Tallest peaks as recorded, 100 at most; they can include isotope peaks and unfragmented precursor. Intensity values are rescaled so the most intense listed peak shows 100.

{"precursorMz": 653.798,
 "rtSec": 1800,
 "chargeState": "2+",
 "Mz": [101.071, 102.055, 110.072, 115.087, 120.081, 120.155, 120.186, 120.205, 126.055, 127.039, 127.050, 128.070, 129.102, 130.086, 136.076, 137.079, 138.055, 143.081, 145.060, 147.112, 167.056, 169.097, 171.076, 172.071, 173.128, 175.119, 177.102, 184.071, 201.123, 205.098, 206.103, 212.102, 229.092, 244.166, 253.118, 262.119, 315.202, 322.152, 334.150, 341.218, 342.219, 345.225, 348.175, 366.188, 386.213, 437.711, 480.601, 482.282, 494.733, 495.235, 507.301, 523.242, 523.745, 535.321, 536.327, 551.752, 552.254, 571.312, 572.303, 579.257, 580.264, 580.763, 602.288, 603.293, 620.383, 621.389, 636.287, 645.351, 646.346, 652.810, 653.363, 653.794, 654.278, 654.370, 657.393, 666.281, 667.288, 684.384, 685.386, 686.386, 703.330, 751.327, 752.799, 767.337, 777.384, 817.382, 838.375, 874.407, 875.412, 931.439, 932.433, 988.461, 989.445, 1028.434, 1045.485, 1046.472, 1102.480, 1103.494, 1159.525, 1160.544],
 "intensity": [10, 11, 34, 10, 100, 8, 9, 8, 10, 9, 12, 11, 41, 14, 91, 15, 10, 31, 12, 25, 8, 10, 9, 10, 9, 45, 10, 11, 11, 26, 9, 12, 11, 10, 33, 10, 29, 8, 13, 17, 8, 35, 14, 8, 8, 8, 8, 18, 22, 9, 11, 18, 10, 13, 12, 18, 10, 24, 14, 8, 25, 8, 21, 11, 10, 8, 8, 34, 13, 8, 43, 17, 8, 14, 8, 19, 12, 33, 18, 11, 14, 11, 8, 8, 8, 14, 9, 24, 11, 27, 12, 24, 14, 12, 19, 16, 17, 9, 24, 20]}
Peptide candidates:
- FGGGGGGGDYHGIR - 0.99
PTMs: none
Elemental formula: C56H79N19O18
Calculated monoisotopic mass: 1305.5850 Da
Matched intensity: 45%
Bonds covered: 11 of 13
Source protein: ATP-dependent RNA helicase p62 (Rm62, P19109)
Residues: 179-192
Protein's organism: Drosophila melanogaster
Peak identities:
immonium F: 120.081
immonium Y: 136.076
y1: 175.119
y3: 345.225
y5: 645.351
immonium H: 110.072
y9: 931.439
b2: 205.098
y13(2+): 580.264
y13: 1159.525
y10: 988.461
y8: 874.407
y10(2+): 494.733
y11: 1045.485
y11(2+): 523.242
y4: 482.282
y12(2+): 551.752
y12: 1102.480
immonium Y isotope: 137.079
y7: 817.382
y11-NH3: 1028.434
int GGGG: 229.092
y8 isotope: 875.412
b3: 262.119
a2: 177.102
y12(2+) isotope: 552.254
int GGG: 172.071
y11(2+) isotope: 523.745
y10(2+) isotope: 495.235
b2 isotope: 206.103
y13(2+) isotope: 580.763
y8(2+): 437.711

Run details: The specimen is from Drosophila melanogaster. The protease here was trypsin. Fragmentation: HCD; instrument: Q Exactive.